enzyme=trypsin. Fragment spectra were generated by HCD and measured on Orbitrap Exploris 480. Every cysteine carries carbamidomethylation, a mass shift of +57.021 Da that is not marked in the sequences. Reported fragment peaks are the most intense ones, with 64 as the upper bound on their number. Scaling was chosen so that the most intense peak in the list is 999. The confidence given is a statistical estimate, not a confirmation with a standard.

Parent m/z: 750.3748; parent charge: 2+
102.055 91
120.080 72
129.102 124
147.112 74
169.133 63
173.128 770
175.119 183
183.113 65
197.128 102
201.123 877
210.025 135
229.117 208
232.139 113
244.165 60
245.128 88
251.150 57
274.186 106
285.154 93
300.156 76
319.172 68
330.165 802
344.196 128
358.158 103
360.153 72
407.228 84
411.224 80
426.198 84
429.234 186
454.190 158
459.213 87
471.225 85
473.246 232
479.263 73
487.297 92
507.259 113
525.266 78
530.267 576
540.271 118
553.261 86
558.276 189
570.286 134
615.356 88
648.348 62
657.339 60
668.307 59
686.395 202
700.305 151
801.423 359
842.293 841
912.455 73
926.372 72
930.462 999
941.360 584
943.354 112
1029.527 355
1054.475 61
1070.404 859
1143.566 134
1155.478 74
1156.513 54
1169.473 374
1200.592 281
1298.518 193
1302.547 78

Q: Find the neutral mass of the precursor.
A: 1498.735 Da, from (m/z − 1.00728) × 2.

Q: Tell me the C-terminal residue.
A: The residue is arginine (R).

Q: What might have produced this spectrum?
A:
#1 ADLGNVEDAQNVVR	99%

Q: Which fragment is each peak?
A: 175.119 -> y1+; 274.186 -> y2+; 487.297 -> y4+; 615.356 -> y5+; 686.395 -> y6+; 801.423 -> y7+; 930.462 -> y8+; 1029.527 -> y9+; 1143.566 -> y10+; 1200.592 -> y11+; 657.339 -> y12++; 300.156 -> b3+; 471.225 -> b5+; 570.286 -> b6+; 912.455 -> y8-H2O+; 454.190 -> b5-NH3+; 553.261 -> b6-NH3+; 285.154 -> int. LGN; 102.055 -> imm(E)

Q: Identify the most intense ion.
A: The annotation at m/z 930.462 is y8+, which stands for the last 8 residues (EDAQNVVR), charge 1+.

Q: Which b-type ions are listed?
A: b3, b5 and b6.